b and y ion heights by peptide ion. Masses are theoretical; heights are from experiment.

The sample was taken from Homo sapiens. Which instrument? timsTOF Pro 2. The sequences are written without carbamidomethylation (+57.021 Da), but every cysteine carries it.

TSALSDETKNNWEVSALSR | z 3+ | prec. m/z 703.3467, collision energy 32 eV
868.416 / 100.0 y15^2
831.884 / 69.6 b15^2
738.834 / 63.3 b13^2
632.373 / 61.4 y6
533.304 / 60.1 y5
824.900 / 58.3 y14^2
373.208 / 55.7 b4
581.273 / 50.6 b11^2
260.124 / 43.0 b3
947.495 / 35.4 y8
446.272 / 34.2 y4
805.357 / 32.9 b8
460.240 / 32.3 b5
761.415 / 31.6 y7
960.477 / 27.9 y17^2
1061.537 / 27.9 y9
1161.538 / 5.7 b11

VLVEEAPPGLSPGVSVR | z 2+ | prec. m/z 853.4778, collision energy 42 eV
1065.605 / 100.0 y11
641.350 / 74.1 b6
570.313 / 52.6 b5
441.271 / 42.1 b4
1394.727 / 40.8 y14
312.228 / 39.9 b3
968.552 / 30.7 y10
1493.796 / 29.4 y15
871.500 / 29.0 y9
361.219 / 26.8 y3
614.362 / 25.9 y6
701.394 / 25.9 y7
738.403 / 21.9 b7
1092.594 / 21.9 b11
1136.642 / 21.1 y12
1265.685 / 21.1 y13
814.478 / 20.2 y8
892.477 / 18.9 b9
1005.562 / 17.1 b10

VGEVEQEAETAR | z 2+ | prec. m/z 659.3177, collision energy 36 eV
1032.496 / 100.0 y9
933.427 / 74.7 y8
385.208 / 70.3 b4
676.326 / 60.4 y6
547.283 / 59.3 y5
1072.479 / 59.3 b10
1161.538 / 51.7 y10
804.385 / 39.6 y7
771.352 / 11.0 b7

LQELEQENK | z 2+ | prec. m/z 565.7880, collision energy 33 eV
741.378 / 100.0 b6
760.384 / 98.0 y6
889.426 / 64.9 y7
984.463 / 47.0 b8
371.193 / 37.7 b3
1017.485 / 33.1 y8

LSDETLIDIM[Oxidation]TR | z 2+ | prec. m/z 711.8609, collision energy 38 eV
1222.598 / 100.0 y10
659.325 / 91.4 b6
978.529 / 83.8 y8
764.397 / 81.0 y6
651.313 / 63.8 y5
445.193 / 61.9 b4
316.150 / 48.6 b3
546.241 / 47.6 b5
877.481 / 46.7 y7
772.409 / 45.7 b7
536.286 / 37.1 y4
887.436 / 8.6 b8

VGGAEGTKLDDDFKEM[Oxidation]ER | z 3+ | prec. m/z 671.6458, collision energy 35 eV
414.198 / 100.0 b5
428.205 / 85.1 y6^2
813.446 / 80.7 b9
580.240 / 74.6 y4
855.403 / 70.2 y6
928.473 / 68.0 b10
900.409 / 53.0 y15^2
485.719 / 50.8 y7^2
657.288 / 50.3 y10^2
928.920 / 50.3 y16^2
957.431 / 49.7 y17^2
855.388 / 43.7 b16^2
800.370 / 41.4 y13^2
214.119 / 39.8 b3
451.197 / 39.2 y3
708.334 / 37.0 y5
1158.527 / 36.5 b12
304.162 / 35.4 y2
864.891 / 34.8 y14^2
543.232 / 33.2 y8^2
700.362 / 33.2 b8
919.909 / 31.5 b17^2
721.335 / 26.0 y11^2
1200.484 / 24.3 y9
970.430 / 23.2 y7
1313.568 / 18.2 y10
1441.663 / 18.2 y11
1085.457 / 13.3 y8

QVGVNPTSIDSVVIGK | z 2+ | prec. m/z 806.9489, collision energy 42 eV
1115.631 / 100.0 y11
285.156 / 63.4 b3
602.387 / 63.4 y6
917.530 / 63.4 y9
498.267 / 57.8 b5
1011.511 / 57.8 b10
1229.674 / 57.0 y12
896.484 / 53.5 b9
1385.763 / 45.1 y14
595.320 / 43.0 b6
1296.679 / 43.0 b13
317.218 / 42.3 y3
717.414 / 41.6 y7
416.287 / 33.1 y4
830.498 / 32.4 y8
384.224 / 31.7 b4
1018.578 / 29.6 y10
783.400 / 27.5 b8
1197.611 / 26.8 b12
1328.742 / 20.4 y13

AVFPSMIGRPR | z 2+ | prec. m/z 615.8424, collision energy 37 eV
502.266 / 100.0 b5
318.181 / 92.9 b3
598.378 / 81.8 y5
485.294 / 58.6 y4
959.513 / 57.6 b9
816.451 / 44.4 y7
1056.566 / 29.3 b10

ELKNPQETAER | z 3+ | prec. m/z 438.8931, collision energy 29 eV
733.348 / 100.0 y6
476.246 / 84.5 y4
830.400 / 83.3 y7
605.289 / 77.4 y5
944.443 / 70.2 y8

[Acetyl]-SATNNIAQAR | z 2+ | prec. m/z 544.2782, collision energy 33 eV
445.252 / 100.0 y4
786.422 / 65.7 y7
672.379 / 58.9 y6
887.469 / 51.5 y8
643.305 / 47.0 b6
558.336 / 44.0 y5
530.221 / 43.3 b5
374.215 / 41.8 y3
416.178 / 41.0 b4
913.437 / 26.9 b9

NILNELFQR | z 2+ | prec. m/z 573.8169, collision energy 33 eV
919.500 / 100.0 y7
450.246 / 78.2 y3
806.416 / 71.5 y6
341.218 / 58.8 b3
303.178 / 56.3 y2
563.330 / 46.1 y4
228.134 / 33.3 b2
692.373 / 32.1 y5

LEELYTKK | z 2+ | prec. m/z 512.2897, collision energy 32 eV
781.445 / 100.0 y6
910.488 / 98.6 y7
652.403 / 95.8 y5
877.467 / 81.7 b7
243.134 / 78.9 b2
376.255 / 74.7 y3
372.177 / 56.3 b3
539.319 / 50.7 y4